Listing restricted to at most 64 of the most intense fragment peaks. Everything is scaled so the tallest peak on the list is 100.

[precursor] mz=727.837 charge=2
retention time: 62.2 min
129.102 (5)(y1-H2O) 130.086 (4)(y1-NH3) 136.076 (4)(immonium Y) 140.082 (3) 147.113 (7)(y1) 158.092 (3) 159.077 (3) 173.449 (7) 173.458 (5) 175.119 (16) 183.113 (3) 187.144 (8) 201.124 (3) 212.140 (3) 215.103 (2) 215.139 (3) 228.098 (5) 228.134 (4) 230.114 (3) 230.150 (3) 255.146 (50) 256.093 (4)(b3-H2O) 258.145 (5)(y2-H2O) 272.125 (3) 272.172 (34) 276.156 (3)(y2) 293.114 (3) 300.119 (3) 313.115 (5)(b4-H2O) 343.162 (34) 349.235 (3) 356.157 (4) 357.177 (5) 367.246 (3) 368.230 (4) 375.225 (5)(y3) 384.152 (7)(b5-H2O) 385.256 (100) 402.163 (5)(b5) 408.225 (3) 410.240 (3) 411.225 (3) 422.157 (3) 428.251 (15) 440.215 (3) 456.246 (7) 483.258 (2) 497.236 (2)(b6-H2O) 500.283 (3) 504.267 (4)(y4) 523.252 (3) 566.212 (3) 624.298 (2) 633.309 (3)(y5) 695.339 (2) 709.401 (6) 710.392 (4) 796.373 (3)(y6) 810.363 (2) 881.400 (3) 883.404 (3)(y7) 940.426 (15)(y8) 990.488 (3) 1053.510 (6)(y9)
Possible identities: {"DGTGALGSYEEVEK": "confident"}
Formula: C61H95N15O26
Theoretical neutral mass: 1453.6573 Da
Explained intensity: 19%
Backbone bonds with an ion: 9 of 13
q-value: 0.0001
From protein: DNA polymerase III PolC-type (polC, D5RFY0)
Protein positions: 714-727
Protein's organism: Fusobacterium nucleatum

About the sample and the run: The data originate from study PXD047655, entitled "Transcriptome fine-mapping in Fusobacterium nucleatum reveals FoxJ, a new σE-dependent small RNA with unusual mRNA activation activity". Taxonomy: Fusobacterium nucleatum subsp. nucleatum ATCC 23726. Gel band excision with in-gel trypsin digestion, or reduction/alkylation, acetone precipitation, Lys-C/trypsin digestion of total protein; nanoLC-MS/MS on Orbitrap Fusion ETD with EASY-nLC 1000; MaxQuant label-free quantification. Experimental condition: strain: ATCC 23726; material: cells; genome: NZ_CP028109.1. Proteolytic enzyme: trypsin. The spectra come from Orbitrap Fusion, and fragmentation was by HCD.